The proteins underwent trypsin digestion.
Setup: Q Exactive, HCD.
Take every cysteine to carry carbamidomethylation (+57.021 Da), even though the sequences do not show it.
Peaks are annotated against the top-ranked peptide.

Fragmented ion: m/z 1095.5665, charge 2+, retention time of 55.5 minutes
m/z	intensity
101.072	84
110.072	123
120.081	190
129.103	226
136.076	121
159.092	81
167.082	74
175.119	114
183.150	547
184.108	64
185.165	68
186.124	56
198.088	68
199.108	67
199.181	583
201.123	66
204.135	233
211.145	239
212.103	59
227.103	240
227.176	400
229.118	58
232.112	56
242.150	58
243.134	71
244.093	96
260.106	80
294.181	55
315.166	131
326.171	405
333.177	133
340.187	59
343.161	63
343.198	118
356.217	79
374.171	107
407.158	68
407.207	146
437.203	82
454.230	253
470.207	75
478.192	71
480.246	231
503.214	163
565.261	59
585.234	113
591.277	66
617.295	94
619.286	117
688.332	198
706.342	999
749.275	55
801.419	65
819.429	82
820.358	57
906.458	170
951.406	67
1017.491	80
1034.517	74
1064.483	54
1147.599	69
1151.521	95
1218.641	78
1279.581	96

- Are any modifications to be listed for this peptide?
  No, nothing to report.

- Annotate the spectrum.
  204.135 is y2, 333.177 is y3, 480.246 is y4, 706.342 is y6, 819.429 is y7, 906.458 is y8, 1034.517 is y9, 1147.599 is y10, 1218.641 is y11, 227.176 is b2, 356.217 is b3, 129.103 is y1-H2O, 186.124 is y2-H2O, 315.166 is y3-H2O, 591.277 is y5-H2O, 688.332 is y6-H2O, 801.419 is y7-H2O, 1017.491 is y9-NH3, 199.181 is a2, 183.150 is int(PI-CO), 199.108 is int(EP-CO), 201.123 is int(SL), 211.145 is int(PI), 227.103 is int(EP), 229.118 is int(ID), 242.150 is int(IQ), 243.134 is int(LE), 244.093 is int(DQ), 326.171 is int(PID), 340.187 is int(LEP), 374.171 is int(PEF), 407.158 is int(DQY), 454.230 is int(PIDQ), 478.192 is int(DQYA), 503.214 is int(PEFE), 617.295 is int(PIDQY), 101.072 is immonium Q, 120.081 is immonium F, 136.076 is immonium Y

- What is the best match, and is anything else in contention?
  LLEPIDQYAIQSLPEFEGK
Conf.: confident, 99%

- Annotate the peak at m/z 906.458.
  m/z 906.458 is identified as y8, representing the last 8 residues (SLPEFEGK), charge 1+.